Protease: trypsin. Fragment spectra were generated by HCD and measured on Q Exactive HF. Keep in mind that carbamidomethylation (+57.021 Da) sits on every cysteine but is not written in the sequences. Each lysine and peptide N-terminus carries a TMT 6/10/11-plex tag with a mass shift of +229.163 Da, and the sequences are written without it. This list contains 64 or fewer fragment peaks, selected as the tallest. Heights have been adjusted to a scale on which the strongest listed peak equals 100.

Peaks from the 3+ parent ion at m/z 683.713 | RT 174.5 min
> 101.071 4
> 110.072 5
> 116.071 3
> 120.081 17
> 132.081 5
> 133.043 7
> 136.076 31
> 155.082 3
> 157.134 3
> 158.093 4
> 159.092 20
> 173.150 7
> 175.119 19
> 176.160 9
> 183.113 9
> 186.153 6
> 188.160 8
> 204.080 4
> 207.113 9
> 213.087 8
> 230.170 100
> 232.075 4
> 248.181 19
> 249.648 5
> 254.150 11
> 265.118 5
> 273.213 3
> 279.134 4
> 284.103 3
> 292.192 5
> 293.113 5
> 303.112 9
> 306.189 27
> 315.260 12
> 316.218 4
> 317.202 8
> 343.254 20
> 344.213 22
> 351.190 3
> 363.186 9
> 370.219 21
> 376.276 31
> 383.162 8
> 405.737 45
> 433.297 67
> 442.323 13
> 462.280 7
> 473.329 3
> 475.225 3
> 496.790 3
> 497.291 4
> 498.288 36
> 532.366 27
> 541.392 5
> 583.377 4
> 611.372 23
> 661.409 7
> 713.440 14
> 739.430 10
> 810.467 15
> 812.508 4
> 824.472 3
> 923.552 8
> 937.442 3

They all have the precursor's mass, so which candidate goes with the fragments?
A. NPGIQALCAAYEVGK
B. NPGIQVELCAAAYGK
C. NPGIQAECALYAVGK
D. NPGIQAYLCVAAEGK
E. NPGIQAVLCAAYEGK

Choice A (NPGIQALCAAYEVGK). For the b and y ions, the match counts are 11 for A, 6 for B, 8 for C, 7 for D and 7 for E.

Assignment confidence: 99%
Peaks accounted for: 101.071 immonium Q; 133.043 immonium C(cam); 136.076 immonium Y; 230.170 whole tag; 303.112 internal CAA; 316.218 a1; 344.213 b1; 376.276 y1; 433.297 y2; 498.288 b3; 532.366 y3; 583.377 a4; 611.372 b4; 661.409 y4; 739.430 b5; 810.467 b6; 824.472 y5; 923.552 b7